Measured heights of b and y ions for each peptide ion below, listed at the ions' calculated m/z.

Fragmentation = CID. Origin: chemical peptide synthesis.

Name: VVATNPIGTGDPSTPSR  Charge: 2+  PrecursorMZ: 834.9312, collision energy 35
mz[270.181]=2.0 = b3; mz[359.204]=25.0 = y3; mz[371.229]=3.0 = b4; mz[460.251]=6.0 = y4; mz[485.272]=13.0 = b5
mz[547.283]=3.0 = y5; mz[582.325]=2.0 = b6; mz[592.799]=17.0 = y12^2+; mz[644.336]=96.0 = y6; mz[649.820]=12.0 = y13^2+
mz[695.409]=11.0 = b7; mz[700.344]=10.0 = y14^2+; mz[735.863]=18.0 = y15^2+; mz[752.430]=6.0 = b8; mz[759.363]=10.0 = y7
mz[785.397]=2.0 = y16^2+; mz[816.385]=43.0 = y8; mz[853.478]=7.0 = b9; mz[910.499]=2.0 = b10; mz[917.432]=20.0 = y9
mz[974.454]=54.0 = y10; mz[1025.526]=39.0 = b11; mz[1087.538]=7.0 = y11; mz[1184.591]=100.0 = y12; mz[1209.611]=3.0 = b13
mz[1298.634]=15.0 = y13; mz[1310.659]=14.0 = b14; mz[1399.681]=4.0 = y14; mz[1470.718]=4.0 = y15

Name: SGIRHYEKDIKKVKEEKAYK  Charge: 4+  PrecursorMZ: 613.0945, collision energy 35
mz[207.627]=1.0 = b4^2+; mz[213.455]=2.0 = y5^3+; mz[258.145]=4.0 = b3; mz[276.156]=2.0 = b5^2+; mz[310.176]=4.0 = y2
mz[357.688]=10.0 = b6^2+; mz[374.889]=2.0 = y9^3+; mz[381.213]=5.0 = y3; mz[384.200]=4.0 = y6^2+; mz[400.544]=1.0 = b10^3+
mz[414.246]=11.0 = b4; mz[417.587]=5.0 = y10^3+; mz[422.209]=42.0 = b7^2+; mz[443.242]=5.0 = b11^3+; mz[448.248]=5.0 = y7^2+
mz[455.282]=7.0 = y11^3+; mz[486.257]=28.0 = b8^2+; mz[493.624]=6.0 = y12^3+; mz[497.782]=7.0 = y8^2+; mz[509.308]=9.0 = y4
mz[518.963]=17.0 = b13^3+; mz[536.322]=56.0 = y13^3+; mz[543.770]=29.0 = b9^2+; mz[551.305]=28.0 = b5; mz[561.830]=41.0 = y9^2+
mz[579.337]=5.0 = y14^3+; mz[600.312]=40.0 = b10^2+; mz[604.676]=50.0 = b15^3+; mz[625.877]=5.0 = y10^2+; mz[633.691]=11.0 = y15^3+
mz[638.351]=6.0 = y5; mz[647.690]=6.0 = b16^3+; mz[664.359]=25.0 = b11^2+; mz[679.377]=7.0 = y16^3+; mz[682.419]=23.0 = y11^2+
mz[690.388]=22.0 = b17^3+; mz[714.368]=53.0 = b6; mz[728.407]=22.0 = b12^2+; mz[731.411]=26.0 = y17^3+; mz[739.932]=20.0 = y12^2+
mz[767.393]=25.0 = y6; mz[768.422]=100.0 = b19^3+; mz[769.106]=87.0 = y18^3+; mz[777.941]=40.0 = b13^2+; mz[788.113]=8.0 = y19^3+
mz[803.980]=69.0 = y13^2+; mz[841.989]=12.0 = b14^2+; mz[843.411]=26.0 = b7; mz[868.501]=9.0 = y14^2+; mz[895.488]=8.0 = y7
mz[906.510]=5.0 = b15^2+; mz[950.033]=2.0 = y15^2+; mz[971.031]=2.0 = b16^2+; mz[971.506]=10.0 = b8; mz[994.557]=8.0 = y8
mz[1035.079]=2.0 = b17^2+; mz[1070.597]=1.0 = b18^2+; mz[1086.533]=10.0 = b9; mz[1096.613]=1.0 = y17^2+; mz[1122.652]=2.0 = y9
mz[1199.617]=2.0 = b10

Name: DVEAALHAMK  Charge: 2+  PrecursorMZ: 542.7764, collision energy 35
mz[215.103]=30.0 = b2; mz[278.153]=10.0 = y2; mz[300.170]=2.0 = y5^2+; mz[344.145]=18.0 = b3; mz[349.190]=21.0 = y3
mz[371.207]=6.0 = y7^2+; mz[415.182]=16.0 = b4; mz[435.729]=55.0 = y8^2+; mz[469.724]=1.0 = b9^2+; mz[485.263]=20.0 = y9^2+
mz[486.249]=71.0 = y4; mz[599.304]=57.0 = b6; mz[670.370]=63.0 = y6; mz[736.362]=19.0 = b7; mz[741.408]=95.0 = y7
mz[807.400]=19.0 = b8; mz[870.450]=100.0 = y8; mz[938.440]=27.0 = b9

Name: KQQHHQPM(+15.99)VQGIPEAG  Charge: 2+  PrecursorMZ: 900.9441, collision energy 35
mz[373.172]=39.0 = y4; mz[385.219]=2.0 = b3; mz[486.256]=2.0 = y5; mz[522.278]=6.0 = b4; mz[543.277]=1.0 = y6
mz[565.780]=2.0 = b9^2+; mz[629.809]=5.0 = b10^2+; mz[640.309]=1.0 = y12^2+; mz[658.320]=7.0 = b11^2+; mz[659.337]=14.0 = b5
mz[671.336]=6.0 = y7; mz[714.862]=100.0 = b12^2+; mz[763.388]=7.0 = b13^2+; mz[770.404]=10.0 = y8; mz[772.867]=4.0 = y14^2+
mz[787.396]=47.0 = b6; mz[827.910]=32.0 = b14^2+; mz[836.897]=26.0 = y15^2+; mz[863.428]=74.0 = b15^2+; mz[884.449]=6.0 = b7
mz[1014.492]=28.0 = y10; mz[1031.484]=3.0 = b8; mz[1130.552]=14.0 = b9; mz[1142.551]=3.0 = y11; mz[1258.611]=12.0 = b10
mz[1279.610]=7.0 = y12; mz[1315.632]=2.0 = b11; mz[1416.669]=3.0 = y13; mz[1428.716]=81.0 = b12

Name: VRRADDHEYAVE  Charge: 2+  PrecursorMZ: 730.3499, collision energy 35
mz[357.188]=2.0 = b6^2+; mz[412.278]=9.0 = b3; mz[425.718]=4.0 = b7^2+; mz[481.229]=7.0 = y4; mz[483.315]=2.0 = b4
mz[490.239]=7.0 = b8^2+; mz[571.771]=15.0 = b9^2+; mz[598.342]=42.0 = b5; mz[602.765]=1.0 = y10^2+; mz[607.289]=21.0 = b10^2+
mz[610.272]=1.0 = y5; mz[656.823]=32.0 = b11^2+; mz[680.816]=5.0 = y11^2+; mz[713.369]=100.0 = b6; mz[747.331]=75.0 = y6
mz[862.358]=17.0 = y7; mz[979.470]=2.0 = b8; mz[1204.523]=2.0 = y10

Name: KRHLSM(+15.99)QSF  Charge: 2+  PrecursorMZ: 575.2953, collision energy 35
mz[253.118]=4.3 = y2; mz[268.177]=13.0 = b4^2+; mz[285.203]=32.6 = b2; mz[381.177]=8.7 = y3; mz[422.262]=21.7 = b3
mz[449.240]=52.2 = b7^2+; mz[492.756]=100.0 = b8^2+; mz[511.248]=28.3 = y8^2+; mz[528.212]=13.0 = y4; mz[535.346]=73.9 = b4
mz[615.244]=15.2 = y5; mz[622.378]=13.0 = b5; mz[728.328]=19.6 = y6; mz[769.414]=17.4 = b6; mz[865.387]=37.0 = y7
mz[1021.488]=13.0 = y8